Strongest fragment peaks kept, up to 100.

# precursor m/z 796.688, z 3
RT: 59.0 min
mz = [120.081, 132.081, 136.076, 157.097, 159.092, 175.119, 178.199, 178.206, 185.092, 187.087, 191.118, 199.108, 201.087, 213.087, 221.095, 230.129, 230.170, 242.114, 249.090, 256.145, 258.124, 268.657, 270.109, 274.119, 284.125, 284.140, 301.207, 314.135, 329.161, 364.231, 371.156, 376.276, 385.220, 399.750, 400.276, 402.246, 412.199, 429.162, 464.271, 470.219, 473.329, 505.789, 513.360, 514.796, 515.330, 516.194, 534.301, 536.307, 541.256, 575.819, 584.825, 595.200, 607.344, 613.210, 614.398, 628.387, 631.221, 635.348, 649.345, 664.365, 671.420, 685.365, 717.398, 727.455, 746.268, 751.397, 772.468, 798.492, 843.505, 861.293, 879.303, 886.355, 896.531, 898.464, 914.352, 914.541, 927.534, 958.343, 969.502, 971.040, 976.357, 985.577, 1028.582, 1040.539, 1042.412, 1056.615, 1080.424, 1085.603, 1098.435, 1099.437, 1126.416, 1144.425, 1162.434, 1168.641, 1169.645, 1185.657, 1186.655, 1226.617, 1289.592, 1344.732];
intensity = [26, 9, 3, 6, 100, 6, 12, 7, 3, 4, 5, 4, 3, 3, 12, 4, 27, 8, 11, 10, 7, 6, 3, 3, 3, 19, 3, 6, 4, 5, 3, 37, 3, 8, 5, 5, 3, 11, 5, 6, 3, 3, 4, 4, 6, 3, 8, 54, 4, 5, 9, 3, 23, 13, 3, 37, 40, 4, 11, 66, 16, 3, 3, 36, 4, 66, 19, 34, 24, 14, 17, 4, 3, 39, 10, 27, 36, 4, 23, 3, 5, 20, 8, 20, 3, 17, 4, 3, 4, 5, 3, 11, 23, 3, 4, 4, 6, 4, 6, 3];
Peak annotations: 376.276 y1 +K(+229.16); 536.307 y2 +C(+57.02); 268.657 y2 2+; 607.344 y3 +A; 664.365 y4 +G; 751.397 y5 +S; 898.464 y6 +F; 969.502 y7 +A; 1040.539 y8 +A; 1226.617 y9 +W; 249.090 b2 +M(+15.99)T; 879.303 b8; 976.357 b9 +P; 1162.434 b10 +W; 185.092 b2-CH4SO; 746.268 b7-H2O; 861.293 b8-H2O; 958.343 b9-H2O; 1098.435 b10-CH4SO; 1144.425 b10-H2O; 221.095 a2; 199.108 internal TP; 213.087 internal DP; 230.129 internal WA-CO; 256.145 internal PW-CO; 258.124 internal WA; 284.140 internal PW; 314.135 internal PTD; 329.161 internal WAA; 429.162 internal PTDD; 470.219 internal PWW; 516.194 internal PTDDS; 541.256 internal PWWA; 631.221 internal PTDDSD; 120.081 immonium F; 159.092 immonium W; 230.170 cleaved tag; 1099.437 b10-CH4SO iso1
Peptide: M(+15.99)TPTDDSDPWWAAFSGAC(+57.02)K(+229.16)
Est. probability: 99%
Calculated mass: 2387.0401 Da
Bonds covered: 12 of 18
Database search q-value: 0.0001
Protein match: Aminoacylase-1 (Acy1, Q99JW2)
Location: 314-332
Observed mass: 2387.042 Da
Stretches of unproven order: M1-T2, P3-D8

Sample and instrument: Species of origin: Mus musculus. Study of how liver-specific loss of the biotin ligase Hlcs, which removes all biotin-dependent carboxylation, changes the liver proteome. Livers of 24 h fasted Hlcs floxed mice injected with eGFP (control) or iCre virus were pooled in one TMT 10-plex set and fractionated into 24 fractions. Recorded for this sample: run type: fraction series; material: liver; genotype: Hlcs floxed; time: 24 h fasted; tmt mix: eGFP-injected control and iCre-injected Hlcs liver knockout; fraction: 1. Digestion enzyme: trypsin. Peptides were fragmented with HCD and the spectra were recorded on Orbitrap Fusion Lumos.